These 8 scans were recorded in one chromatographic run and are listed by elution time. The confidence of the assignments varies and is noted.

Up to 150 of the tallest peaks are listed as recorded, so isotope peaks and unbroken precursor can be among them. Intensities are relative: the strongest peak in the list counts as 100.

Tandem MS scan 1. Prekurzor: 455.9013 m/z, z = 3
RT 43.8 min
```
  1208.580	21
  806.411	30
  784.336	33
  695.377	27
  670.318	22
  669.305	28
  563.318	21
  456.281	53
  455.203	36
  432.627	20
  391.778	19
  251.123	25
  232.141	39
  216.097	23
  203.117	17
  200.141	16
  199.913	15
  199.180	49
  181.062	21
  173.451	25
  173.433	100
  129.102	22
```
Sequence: LIQNLDANHDGR
Match probability: 90%
PTMs: none; Calculated monoisotopic mass: 1364.6797 Da; Mass error: +1.8 ppm; Source protein: Protein S100-A16 (S100a16, Q9D708); Location: 62-73; Neutral mass: 1364.682 Da
Interpreted peaks:
ion	m/z
a2	199.18
y2	232.14
y7	784.34
y6	669.31

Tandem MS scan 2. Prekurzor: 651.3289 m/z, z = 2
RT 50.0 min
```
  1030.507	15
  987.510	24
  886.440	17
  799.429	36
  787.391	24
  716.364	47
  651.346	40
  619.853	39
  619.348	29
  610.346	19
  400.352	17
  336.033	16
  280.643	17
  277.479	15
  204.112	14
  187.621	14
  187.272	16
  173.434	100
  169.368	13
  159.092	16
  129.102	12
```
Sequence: WQTVAPSEQQK
Match probability: 90%
PTMs: none; Calculated monoisotopic mass: 1300.6412 Da; Mass error: +1.6 ppm; Source protein: Zinc finger MYND domain-containing protein 10 (Zmynd10, Q99ML0); Location: 244-254; Neutral mass: 1300.643 Da
Interpreted peaks:
ion	m/z
y6	716.36
y7	787.39
y9	987.51
immonium W	159.09
y1-H2O	129.10

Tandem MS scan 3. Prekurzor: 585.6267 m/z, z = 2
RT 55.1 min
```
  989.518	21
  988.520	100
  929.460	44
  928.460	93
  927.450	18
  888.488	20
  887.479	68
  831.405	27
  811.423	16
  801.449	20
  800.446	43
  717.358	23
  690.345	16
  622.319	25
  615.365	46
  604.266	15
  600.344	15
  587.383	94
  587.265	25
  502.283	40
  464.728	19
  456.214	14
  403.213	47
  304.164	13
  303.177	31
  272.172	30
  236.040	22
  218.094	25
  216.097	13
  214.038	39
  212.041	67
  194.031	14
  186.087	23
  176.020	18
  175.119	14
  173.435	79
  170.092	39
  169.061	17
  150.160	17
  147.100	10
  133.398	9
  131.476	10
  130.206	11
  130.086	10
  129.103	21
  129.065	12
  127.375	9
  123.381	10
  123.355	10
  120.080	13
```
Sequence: unassigned
Neutral mass: 1169.239 Da

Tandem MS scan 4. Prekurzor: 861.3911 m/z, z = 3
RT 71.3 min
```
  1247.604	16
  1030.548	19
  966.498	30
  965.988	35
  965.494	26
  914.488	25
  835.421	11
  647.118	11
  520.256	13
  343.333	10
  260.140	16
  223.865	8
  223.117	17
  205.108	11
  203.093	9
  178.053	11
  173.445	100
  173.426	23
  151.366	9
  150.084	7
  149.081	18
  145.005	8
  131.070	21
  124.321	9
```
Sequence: no confident match
Neutral mass: 2581.151 Da

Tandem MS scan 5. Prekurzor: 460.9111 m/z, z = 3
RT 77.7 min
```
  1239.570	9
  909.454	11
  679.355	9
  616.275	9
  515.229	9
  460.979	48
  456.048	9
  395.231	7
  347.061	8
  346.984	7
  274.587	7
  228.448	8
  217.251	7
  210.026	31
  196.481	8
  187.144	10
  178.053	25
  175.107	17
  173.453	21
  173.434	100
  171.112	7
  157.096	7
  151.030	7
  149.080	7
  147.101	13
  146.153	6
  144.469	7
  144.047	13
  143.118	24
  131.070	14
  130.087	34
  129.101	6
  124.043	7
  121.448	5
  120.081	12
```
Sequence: TTGIVETHFTFK
Match probability: 75%
Neutral mass: 1379.711 Da
Interpreted peaks:
ion	m/z
y1-NH3	130.09
a2	175.11
immonium F	120.08
y7	909.45
y5	679.36
y3	395.23
y1-H2O	129.10

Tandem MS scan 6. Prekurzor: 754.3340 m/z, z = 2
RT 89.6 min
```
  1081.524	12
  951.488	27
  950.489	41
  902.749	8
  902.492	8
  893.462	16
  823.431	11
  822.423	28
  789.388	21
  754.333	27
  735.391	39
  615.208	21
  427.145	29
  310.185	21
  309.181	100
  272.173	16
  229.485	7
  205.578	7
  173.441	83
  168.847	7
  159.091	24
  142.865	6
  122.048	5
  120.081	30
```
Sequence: unassigned
Neutral mass: 1506.653 Da

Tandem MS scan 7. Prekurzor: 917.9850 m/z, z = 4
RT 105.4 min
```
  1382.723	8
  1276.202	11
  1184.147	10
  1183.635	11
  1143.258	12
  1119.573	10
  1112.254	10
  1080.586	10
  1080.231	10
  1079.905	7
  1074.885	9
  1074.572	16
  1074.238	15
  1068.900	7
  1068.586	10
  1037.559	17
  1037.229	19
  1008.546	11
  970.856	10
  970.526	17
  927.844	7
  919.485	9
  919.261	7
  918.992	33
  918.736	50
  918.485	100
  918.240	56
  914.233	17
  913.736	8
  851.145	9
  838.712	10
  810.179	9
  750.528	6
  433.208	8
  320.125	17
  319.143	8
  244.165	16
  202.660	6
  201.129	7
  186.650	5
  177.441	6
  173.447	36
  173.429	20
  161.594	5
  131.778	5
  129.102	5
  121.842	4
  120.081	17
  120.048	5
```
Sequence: no peptide assigned
Neutral mass: 3667.911 Da

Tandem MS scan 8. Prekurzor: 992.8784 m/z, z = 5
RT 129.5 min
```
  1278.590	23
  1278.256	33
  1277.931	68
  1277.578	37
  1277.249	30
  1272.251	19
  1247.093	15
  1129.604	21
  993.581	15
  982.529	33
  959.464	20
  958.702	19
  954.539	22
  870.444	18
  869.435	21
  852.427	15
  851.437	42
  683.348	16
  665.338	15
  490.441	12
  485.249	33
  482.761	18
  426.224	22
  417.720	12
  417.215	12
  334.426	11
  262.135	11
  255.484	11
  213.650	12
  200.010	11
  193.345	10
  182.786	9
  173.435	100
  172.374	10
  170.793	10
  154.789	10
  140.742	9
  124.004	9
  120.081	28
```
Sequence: not identified
Neutral mass: 4959.356 Da

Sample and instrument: The analysed material came from Mus musculus. Experimental condition: material: testis lysate; treatment: SLX/SLXL1 antibody immunoprecipitation. The peptides result from digestion with trypsin. Frag. method: HCD.